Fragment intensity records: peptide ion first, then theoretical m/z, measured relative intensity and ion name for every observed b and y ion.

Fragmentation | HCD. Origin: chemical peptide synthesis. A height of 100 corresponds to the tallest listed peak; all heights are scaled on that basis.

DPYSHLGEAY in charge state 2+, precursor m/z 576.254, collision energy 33
182.081 100 y1
213.087 14 b2
253.118 31 y2
357.166 1 b6++
376.150 4 b3
382.161 1 y3
385.677 3 b7++
450.198 9 b8++
463.182 3 b4
485.717 4 b9++
518.740 6 y9++
552.266 4 y5
600.241 12 b5
689.325 7 y6
713.325 17 b6
770.347 11 b7
776.357 12 y7
899.389 32 b8
939.421 15 y8
970.427 16 b9
1036.473 1 y9

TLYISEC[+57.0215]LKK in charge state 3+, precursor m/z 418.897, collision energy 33
147.113 39 y1
215.139 21 b2
275.208 22 y2
378.202 3 b3
388.292 6 y3
439.244 7 y7++
520.776 3 y8++
548.323 16 y4
677.365 9 y5
764.397 100 y6
877.481 21 y7
1040.544 2 y8

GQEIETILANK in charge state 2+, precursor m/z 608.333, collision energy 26
147.113 5 y1
186.087 84 b2
261.156 17 y2
315.130 61 b3
332.193 29 y3
428.214 13 b4
445.277 30 y4
515.793 3 y9++
557.257 5 b5
558.361 10 y5
579.822 3 y10++
658.304 4 b6
659.409 41 y6
771.388 6 b7
788.451 88 y7
884.472 4 b8
901.535 67 y8
955.509 1 b9
1030.578 100 y9

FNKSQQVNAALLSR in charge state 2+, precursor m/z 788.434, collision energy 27
175.119 8 y1
262.119 21 b2
262.151 17 y2
375.235 20 y3
390.214 20 b3
477.246 21 b4
488.319 14 y4
559.356 15 y5
605.304 14 b5
630.393 13 y6
657.878 100 y12++
714.900 29 y13++
733.363 14 b6
744.436 55 y7
832.431 16 b7
843.505 44 y8
946.474 4 b8
971.563 46 y9
1017.511 5 b9
1088.548 5 b10
1099.622 43 y10
1186.654 97 y11
1201.632 6 b11
1314.716 13 b12
1314.749 13 y12
1401.749 1 b13

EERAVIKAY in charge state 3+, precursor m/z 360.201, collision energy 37
182.081 68 y1
247.652 1 y4++
253.118 25 y2
259.092 1 b2
381.213 100 y3
410.756 1 y7++
415.194 30 b3
475.277 1 y8++
486.231 12 b4
494.297 15 y4
585.299 7 b5

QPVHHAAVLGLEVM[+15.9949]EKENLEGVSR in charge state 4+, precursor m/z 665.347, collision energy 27
175.119 6 y1
226.119 3 b2
262.151 7 y2
300.156 4 b5++
371.193 3 b7++
418.241 22 y4
420.727 4 b8++
469.570 3 y12+++
477.269 3 b9++
516.278 4 y9++
547.283 19 y5
550.279 6 y14+++
580.799 3 y10++
606.980 11 y16+++
654.317 30 y11++
703.851 35 y12++
733.048 5 y20+++
741.379 4 b7
768.372 42 y13++
774.410 7 y7
778.734 5 y21+++
824.914 21 y14++
844.108 4 y23+++
853.425 100 y15++
878.464 10 b16++
903.453 9 y8
909.967 49 y16++
959.501 7 y17++
995.020 8 y18++
1031.548 6 y9

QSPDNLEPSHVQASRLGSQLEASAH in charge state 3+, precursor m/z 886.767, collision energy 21
156.077 55 y1
216.098 40 b2
227.114 8 y2
314.146 8 y3
385.183 7 y4
428.178 7 b4
655.305 12 b6
663.842 7 y13++
777.405 16 y15++
784.347 15 b7
880.440 12 b16++
937.977 100 y18++
1002.498 28 y19++
1059.040 7 y20++
1116.062 17 y21++
1173.575 9 y22++
1222.102 38 y23++
1252.112 11 b24++

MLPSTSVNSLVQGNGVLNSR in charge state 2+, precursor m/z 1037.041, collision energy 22
175.119 4 y1
245.132 4 b2
489.278 5 y4
645.368 5 y6
816.432 7 y8
914.979 100 y18++
944.491 13 y9
971.521 5 y19++
1043.559 7 y10
1129.592 4 b11
1357.718 8 y13
1456.787 5 y14
1543.819 5 y15

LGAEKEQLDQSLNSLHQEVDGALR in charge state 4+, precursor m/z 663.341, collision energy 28
171.113 35 b2
175.119 37 y1
242.150 19 b3
288.203 10 y2
371.193 10 b4
378.698 10 b7++
416.262 23 y4
492.753 18 b9++
499.287 7 b5
512.762 23 y9++
531.289 16 y5
556.783 8 b10++
569.304 8 y10++
600.299 6 b11++
612.820 13 y11++
628.330 6 b6
630.357 8 y6
631.322 13 b17+++
669.842 57 y12++
726.384 39 y13++
756.389 28 b7
757.378 13 b14++
759.400 8 y7
769.900 82 y14++
803.738 30 y21+++
827.417 37 y22+++
833.929 33 y15++
846.424 100 y23+++
869.473 18 b8
882.450 13 b16++
887.458 22 y8
891.442 47 y16++
947.984 7 y17++
984.500 15 b9
1024.517 14 y9
1076.535 11 y19++

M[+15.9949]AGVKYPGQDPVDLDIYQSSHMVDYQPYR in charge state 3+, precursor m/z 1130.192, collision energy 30
175.119 9 y1
219.080 19 b2
276.101 16 b3
375.170 41 b4
435.235 31 y3
503.265 18 b5
666.328 78 b6
691.812 15 y11++
726.357 62 y5
755.841 10 y12++
801.877 13 b15++
837.372 20 y13++
841.384 22 y6
893.914 16 y14++
940.452 41 y7
1007.970 15 y16++
1063.488 31 b10
1065.484 10 y17++
1071.493 30 y8
1163.544 70 y19++
1208.552 28 y9
1221.057 12 y20++
1295.584 15 y10
1313.598 18 y22++
1362.124 100 y23++
1382.616 35 y11
1443.656 23 y24++
1507.703 10 y25++
1510.674 14 y12
1673.738 22 y13

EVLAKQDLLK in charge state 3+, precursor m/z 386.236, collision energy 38
147.113 100 y1
187.144 1 y3++
229.118 6 b2
260.197 35 y2
342.202 3 b3
372.734 2 y6++
373.281 5 y3
408.253 7 y7++
488.308 7 y4
616.366 10 y5
669.393 4 b6
744.461 4 y6
815.499 5 y7
928.583 3 y8

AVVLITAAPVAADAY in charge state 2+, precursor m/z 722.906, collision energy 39
171.113 60 b2
182.081 58 y1
253.118 22 y2
270.181 100 b3
368.145 1 y3
383.265 40 b4
510.219 1 y5
597.397 4 b6
668.434 5 b7
706.341 6 y7
739.471 7 b8
836.524 2 b9